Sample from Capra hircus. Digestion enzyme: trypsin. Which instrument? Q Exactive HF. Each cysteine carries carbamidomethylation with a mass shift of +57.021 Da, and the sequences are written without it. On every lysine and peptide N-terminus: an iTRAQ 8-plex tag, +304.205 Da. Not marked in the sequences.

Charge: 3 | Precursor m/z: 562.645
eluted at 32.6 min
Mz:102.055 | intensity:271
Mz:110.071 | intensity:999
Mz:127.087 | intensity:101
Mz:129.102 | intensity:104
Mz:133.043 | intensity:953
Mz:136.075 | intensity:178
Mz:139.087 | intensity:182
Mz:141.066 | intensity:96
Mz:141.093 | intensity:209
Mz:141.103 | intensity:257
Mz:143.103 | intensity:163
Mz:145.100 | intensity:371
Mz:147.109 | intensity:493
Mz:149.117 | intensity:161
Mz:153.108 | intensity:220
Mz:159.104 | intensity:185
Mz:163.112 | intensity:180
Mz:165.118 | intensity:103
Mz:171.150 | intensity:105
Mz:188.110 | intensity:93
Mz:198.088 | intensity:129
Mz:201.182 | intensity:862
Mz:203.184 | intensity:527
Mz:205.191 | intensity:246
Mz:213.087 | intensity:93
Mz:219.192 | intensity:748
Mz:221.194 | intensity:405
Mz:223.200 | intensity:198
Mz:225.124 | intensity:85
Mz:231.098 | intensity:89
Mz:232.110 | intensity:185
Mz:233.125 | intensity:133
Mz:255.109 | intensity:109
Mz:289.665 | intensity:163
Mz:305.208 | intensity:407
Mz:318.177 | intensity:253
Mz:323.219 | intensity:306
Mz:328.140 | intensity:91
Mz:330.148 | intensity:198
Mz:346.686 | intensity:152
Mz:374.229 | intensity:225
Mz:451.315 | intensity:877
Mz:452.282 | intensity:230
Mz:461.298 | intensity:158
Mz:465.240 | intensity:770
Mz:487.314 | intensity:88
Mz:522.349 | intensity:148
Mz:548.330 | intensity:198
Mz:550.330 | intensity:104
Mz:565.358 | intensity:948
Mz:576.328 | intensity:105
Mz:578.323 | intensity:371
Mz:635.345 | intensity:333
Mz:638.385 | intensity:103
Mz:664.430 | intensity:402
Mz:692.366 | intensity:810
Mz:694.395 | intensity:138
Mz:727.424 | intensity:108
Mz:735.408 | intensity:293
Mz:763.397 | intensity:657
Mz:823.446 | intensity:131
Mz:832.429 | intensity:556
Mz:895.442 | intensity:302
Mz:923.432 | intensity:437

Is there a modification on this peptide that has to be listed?
Modifications to report: none.

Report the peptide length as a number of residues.
A total of 10 residues.

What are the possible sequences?
CLGGACVVNK, 0.99

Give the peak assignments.
C(cam) immonium 133.043
y2 565.358
y1 451.315
b4 692.366
b1 465.240
b5 763.397
b6 923.432
tag ion 305.208
y3 664.430
b2 578.323
b3 635.345
a6 895.442
a5 735.408
y2-NH3 548.330
a2 550.330

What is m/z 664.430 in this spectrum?
Identity of m/z 664.430: y3 - the last 3 residues (VNK), charge 1+.

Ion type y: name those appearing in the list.
y1, y2 and y3.